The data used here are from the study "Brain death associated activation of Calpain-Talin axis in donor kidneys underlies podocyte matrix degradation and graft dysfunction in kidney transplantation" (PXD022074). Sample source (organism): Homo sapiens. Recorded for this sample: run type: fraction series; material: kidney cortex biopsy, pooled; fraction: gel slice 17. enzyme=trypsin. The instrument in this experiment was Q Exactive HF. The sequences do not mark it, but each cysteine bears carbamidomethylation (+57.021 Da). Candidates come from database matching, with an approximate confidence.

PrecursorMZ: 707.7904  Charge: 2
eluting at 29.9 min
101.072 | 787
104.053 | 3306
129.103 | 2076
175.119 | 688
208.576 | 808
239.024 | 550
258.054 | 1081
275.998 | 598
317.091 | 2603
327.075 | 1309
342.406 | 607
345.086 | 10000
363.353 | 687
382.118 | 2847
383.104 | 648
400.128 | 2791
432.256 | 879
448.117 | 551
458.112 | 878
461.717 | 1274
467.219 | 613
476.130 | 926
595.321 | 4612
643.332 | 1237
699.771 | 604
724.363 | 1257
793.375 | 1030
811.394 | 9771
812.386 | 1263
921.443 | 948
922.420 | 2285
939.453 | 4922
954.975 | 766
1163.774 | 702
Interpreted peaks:
y3 +REK	432.26
y4 +Y	595.32
y5 +E	724.36
y6 +S	811.39
y7 +Q	939.45
b2 +CN(-17.03)	258.05
b3 +S	345.09
b4 +M	476.13
y1-H2O	129.10
y7-H2O	921.44
y7-NH3	922.42
y7-NH3 2+	461.72
b3-H2O	327.08
b4-H2O	458.11
a3	317.09
imm Q	101.07
imm M	104.05
Putative peptide: CN(-17.03)SMQSEYREK
Chance of being right: 0.75
Precursor neutral mass: 1413.566 Da